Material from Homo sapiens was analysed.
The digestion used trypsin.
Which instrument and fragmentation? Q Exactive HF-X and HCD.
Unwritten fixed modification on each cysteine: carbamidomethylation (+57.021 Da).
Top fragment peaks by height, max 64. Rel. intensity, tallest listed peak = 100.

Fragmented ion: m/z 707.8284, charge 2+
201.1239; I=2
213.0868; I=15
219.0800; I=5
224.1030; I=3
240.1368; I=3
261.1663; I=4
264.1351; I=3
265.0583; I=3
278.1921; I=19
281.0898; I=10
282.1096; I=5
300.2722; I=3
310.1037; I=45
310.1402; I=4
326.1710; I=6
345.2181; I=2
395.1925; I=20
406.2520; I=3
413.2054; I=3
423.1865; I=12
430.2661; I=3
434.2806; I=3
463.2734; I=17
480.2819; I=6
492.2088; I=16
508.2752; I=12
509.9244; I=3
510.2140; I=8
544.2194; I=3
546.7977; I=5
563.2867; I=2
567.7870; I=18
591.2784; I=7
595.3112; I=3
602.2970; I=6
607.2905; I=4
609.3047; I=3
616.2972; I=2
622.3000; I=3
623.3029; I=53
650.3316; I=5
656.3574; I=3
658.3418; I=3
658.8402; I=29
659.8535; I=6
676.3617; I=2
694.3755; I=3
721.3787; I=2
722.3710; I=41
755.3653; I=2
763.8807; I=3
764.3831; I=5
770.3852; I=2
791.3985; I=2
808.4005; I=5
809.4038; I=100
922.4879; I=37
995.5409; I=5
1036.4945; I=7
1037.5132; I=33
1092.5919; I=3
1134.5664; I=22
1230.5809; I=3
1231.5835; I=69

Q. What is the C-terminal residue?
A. R, arginine.

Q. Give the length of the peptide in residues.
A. Number of residues: 12.

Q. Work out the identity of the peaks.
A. y2 278.1921, y3 406.2520, y4 463.2734, y5 623.3029, y6 722.3710, y7 809.4038, y8 922.4879, y9 1037.5132, y10 1134.5664, y10^2 567.7870, b2 281.0898, y2-NH3 261.1663, y7-H2O 791.3985, y11-H3PO4^2 602.2970, b4-H3PO4 395.1925, b5-H3PO4 508.2752, b6-H3PO4 595.3112, b7-H3PO4 694.3755, p-H3PO4^2 658.8402, LS internal 201.1239, PD internal 213.0868, S(+79.97)P internal 265.0583, PDL internal 326.1710, PDLS internal 413.2054

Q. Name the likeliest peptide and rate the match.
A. LS(+79.97)PDLSVCGQPR(+6.02)
P(correct): 0.99

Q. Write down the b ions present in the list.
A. b2.